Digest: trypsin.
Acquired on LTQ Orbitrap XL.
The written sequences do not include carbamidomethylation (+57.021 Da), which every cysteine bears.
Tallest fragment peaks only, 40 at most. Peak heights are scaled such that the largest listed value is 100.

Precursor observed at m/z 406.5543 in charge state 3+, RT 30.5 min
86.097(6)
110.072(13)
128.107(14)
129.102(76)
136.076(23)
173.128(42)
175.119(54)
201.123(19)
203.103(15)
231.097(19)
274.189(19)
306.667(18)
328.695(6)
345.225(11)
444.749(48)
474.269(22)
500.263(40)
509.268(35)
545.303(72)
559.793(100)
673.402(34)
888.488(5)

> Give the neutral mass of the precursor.
It comes to 1216.641 Da, via (m/z − 1.00728) × 3.

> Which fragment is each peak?
y1 +R 175.119, y2 +V 274.189, y3 +A 345.225, y4 +E 474.269, y5 +A 545.303, y6 +K 673.402, y8 +SQ 888.488, y8^2 444.749, y9^2 +E 509.268, y10^2 +T 559.793, b2 +VT 201.123, y6-NH3^2 328.695, y9-H2O^2 500.263, a2 173.128, internal TE-CO 203.103, internal TE 231.097

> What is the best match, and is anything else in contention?
VTESQKAEAVR
Match probability: 99%

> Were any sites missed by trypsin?
Missed cleavages: 1; C-terminal to K6.